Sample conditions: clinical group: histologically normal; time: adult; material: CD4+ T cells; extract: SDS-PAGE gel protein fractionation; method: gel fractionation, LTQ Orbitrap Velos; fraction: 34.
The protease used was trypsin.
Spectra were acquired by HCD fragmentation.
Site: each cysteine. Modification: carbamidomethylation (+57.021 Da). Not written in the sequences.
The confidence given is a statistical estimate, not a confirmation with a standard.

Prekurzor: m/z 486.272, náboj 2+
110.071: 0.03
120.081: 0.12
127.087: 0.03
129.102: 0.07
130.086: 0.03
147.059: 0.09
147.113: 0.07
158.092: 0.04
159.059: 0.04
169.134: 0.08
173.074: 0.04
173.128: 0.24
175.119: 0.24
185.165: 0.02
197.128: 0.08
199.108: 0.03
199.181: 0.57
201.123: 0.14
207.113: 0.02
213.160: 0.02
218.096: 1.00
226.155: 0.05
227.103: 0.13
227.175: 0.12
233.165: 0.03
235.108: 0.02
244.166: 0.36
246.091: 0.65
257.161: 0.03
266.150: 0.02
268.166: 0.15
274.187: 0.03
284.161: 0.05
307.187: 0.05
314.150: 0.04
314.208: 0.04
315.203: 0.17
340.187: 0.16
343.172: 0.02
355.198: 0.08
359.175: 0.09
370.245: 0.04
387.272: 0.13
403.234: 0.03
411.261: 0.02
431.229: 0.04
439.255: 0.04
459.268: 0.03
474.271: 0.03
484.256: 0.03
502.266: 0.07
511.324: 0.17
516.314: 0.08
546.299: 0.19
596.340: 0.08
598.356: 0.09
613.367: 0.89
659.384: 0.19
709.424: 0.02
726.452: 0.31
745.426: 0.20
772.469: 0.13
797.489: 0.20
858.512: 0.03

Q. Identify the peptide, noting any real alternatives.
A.
1) (+43.01)-MALPELVR [0.99]

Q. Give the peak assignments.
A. a2 = 218.096; y5 = 613.367; b2 = 246.091; y6 = 726.452; y1 = 175.119; y7 = 797.489; LPE internal = 340.187; y3 = 387.272; PE internal = 227.103; b3 = 359.175; a1 = 147.059; y4 = 516.314; y5-NH3 = 596.340; y5 2+ = 307.187; PELV internal = 439.255; y1-NH3 = 158.092; y3-NH3 = 370.245; PE-CO internal = 199.108; y2-NH3 = 257.161; y2 = 274.187; y6-NH3 = 709.424; LV-CO internal = 185.165; LV internal = 213.160

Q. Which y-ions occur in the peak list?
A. y1, y2, y3, y4, y5, y6 and y7.

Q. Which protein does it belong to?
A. Ubiquitin carboxyl-terminal hydrolase 5 (USP5, P45974), residues 517 to 524.

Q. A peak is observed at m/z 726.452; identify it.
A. m/z 726.452 is assigned as y6, that is, the last 6 residues (LPELVR), charge 1+.

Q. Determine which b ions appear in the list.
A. b2 and b3.